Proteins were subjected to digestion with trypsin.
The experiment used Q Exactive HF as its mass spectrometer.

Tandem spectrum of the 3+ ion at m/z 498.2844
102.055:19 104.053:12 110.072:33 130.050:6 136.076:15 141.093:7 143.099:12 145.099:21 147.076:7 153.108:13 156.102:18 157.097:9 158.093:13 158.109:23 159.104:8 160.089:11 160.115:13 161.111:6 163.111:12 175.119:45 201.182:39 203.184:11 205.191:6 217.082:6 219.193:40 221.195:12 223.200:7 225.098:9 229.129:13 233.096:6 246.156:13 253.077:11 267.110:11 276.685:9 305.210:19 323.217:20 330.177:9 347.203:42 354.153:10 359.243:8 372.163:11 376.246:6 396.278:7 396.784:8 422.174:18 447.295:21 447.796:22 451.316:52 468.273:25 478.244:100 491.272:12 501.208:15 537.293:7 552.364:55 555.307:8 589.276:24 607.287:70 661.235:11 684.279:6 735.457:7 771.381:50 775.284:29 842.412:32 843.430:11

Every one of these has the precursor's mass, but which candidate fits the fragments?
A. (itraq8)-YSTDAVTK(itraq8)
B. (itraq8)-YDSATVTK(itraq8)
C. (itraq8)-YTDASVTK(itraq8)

Best fit: A
Matched b and y ions: 7 for A, 5 for B and 5 for C.

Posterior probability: 0.99
What each peak is:
imm(Y) 136.076
y2++ 276.685
whole tag 305.210
y1 451.316
b1 468.273
b2-H2O 537.293
y2 552.364
b2 555.307
b4 771.381
b5 842.412